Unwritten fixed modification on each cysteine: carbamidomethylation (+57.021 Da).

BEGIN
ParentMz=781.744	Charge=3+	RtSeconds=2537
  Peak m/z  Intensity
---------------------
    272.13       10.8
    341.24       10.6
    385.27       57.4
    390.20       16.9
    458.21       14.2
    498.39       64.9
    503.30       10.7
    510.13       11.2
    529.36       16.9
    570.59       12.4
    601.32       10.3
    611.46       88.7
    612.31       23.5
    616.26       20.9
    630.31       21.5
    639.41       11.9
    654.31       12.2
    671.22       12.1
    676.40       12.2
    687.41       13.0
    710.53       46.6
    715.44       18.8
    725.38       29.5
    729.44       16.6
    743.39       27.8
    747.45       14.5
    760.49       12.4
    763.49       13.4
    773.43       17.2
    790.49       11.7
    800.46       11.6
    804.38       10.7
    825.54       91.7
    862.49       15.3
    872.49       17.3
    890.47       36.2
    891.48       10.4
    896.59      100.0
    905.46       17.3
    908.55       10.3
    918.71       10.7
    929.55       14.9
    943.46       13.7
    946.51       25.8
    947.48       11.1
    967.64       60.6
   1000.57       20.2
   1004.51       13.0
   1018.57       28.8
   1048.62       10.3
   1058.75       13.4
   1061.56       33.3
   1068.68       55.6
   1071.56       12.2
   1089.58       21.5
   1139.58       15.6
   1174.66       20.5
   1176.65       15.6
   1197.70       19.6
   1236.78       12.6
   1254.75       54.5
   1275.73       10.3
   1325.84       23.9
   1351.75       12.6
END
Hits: {"AAEADATLFGAAGETAADVILPLR": 0.99}
PTMs: none
Theoretical neutral mass: 2342.2118 Da
Intensity explained: 65%
Bond coverage: 17 of 23
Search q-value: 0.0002
Precursor neutral mass: 2342.210 Da
Annotated peaks:
272.13,b3
385.27,y3
458.21,b5
498.39,y4
529.36,b6
611.46,y5
630.31,b7
710.53,y6
715.44,a8 or b16-H2O(2+)
725.38,b8-H2O
743.39,b8
825.54,y7
862.49,a9
872.49,b9-H2O
890.47,b9
891.48,b9 iso1
896.59,y8
929.55,b10-H2O
943.46,y19(2+)
967.64,y9
1018.57,b11
1068.68,y10
1071.56,b12-H2O
1089.58,b12
1197.70,y11
1254.75,y12
1275.73,b14
1325.84,y13

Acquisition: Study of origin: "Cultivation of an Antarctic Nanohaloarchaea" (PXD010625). Sample details: run type: fraction series; organism: Candidatus Nanohaloarchaeum antarcticus with Halorubrum lacusprofundi (enrichment co-culture); material: cells (whole cell protein extract); extract: SDS-PAGE gel slice, in-gel trypsin digest; fraction: gel slice 52-95 kDa. Proteins were digested with trypsin. The mass spectrometer was Orbitrap Fusion Lumos. MS2 resolution: low (0.5 m/z tolerance).